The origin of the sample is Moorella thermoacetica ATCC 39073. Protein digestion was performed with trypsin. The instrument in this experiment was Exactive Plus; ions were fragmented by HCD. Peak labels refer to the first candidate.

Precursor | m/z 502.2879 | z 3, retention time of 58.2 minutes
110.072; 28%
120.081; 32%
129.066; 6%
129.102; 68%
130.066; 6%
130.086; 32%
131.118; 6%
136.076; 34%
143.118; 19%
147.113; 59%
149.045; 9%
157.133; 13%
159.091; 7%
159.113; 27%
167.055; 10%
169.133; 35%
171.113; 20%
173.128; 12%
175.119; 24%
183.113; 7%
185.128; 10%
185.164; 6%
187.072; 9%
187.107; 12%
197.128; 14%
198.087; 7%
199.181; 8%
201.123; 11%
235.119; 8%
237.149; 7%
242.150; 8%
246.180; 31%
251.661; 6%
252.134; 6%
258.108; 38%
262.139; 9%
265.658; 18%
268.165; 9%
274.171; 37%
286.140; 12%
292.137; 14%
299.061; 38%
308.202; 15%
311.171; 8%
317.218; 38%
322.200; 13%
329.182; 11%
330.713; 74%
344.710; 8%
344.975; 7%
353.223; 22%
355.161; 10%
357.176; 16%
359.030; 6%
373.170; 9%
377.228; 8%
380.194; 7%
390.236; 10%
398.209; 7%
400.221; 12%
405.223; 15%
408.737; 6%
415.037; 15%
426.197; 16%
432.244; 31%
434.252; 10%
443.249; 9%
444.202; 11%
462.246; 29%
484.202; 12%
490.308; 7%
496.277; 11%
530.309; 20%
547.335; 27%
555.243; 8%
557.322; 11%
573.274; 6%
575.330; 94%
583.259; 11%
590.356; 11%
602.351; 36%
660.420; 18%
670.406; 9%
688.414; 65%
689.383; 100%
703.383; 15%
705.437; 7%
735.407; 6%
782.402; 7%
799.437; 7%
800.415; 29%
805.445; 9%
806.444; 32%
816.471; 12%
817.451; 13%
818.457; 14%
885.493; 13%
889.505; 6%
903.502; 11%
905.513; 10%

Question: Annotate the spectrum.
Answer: 110.072 (immonium H), 129.102 (y1-H2O), 130.086 (y1-NH3), 143.118 (a2), 147.113 (y1), 159.113 (y3(2+)), 171.113 (b2), 187.072 (internal AD), 187.107 (internal SV), 235.119 (internal PH), 242.150 (internal LQ), 246.180 (y2), 258.108 (internal ADA), 268.165 (b3), 286.140 (internal VAD), 311.171 (internal LQS-H2O), 317.218 (y3), 329.182 (internal LQS), 344.710 (b7(2+)), 357.176 (internal VADA), 373.170 (internal SVAD), 377.228 (a4), 405.223 (b4), 408.737 (b8(2+)), 432.244 (y4), 434.252 (a5), 443.249 (b9-H2O(2+)), 462.246 (b5), 547.335 (a6), 557.322 (b6-H2O), 575.330 (b6), 602.351 (y6), 660.420 (a7), 670.406 (b7-H2O), 688.414 (b7), 689.383 (y7), 800.415 (y8-NH3), 816.471 (b8), 885.493 (b9-H2O), 903.502 (b9)

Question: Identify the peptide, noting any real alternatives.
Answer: {"LGPHGLLQSVADAVK": "near certain"}

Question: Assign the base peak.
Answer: You are looking at y7 at m/z 689.383, which corresponds to the last 7 residues (SVADAVK), charge 1+.

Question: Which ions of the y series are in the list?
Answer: y1, y2, y3, y4, y6 and y7.

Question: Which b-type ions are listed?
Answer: b2, b3, b4, b5, b6, b7, b8 and b9.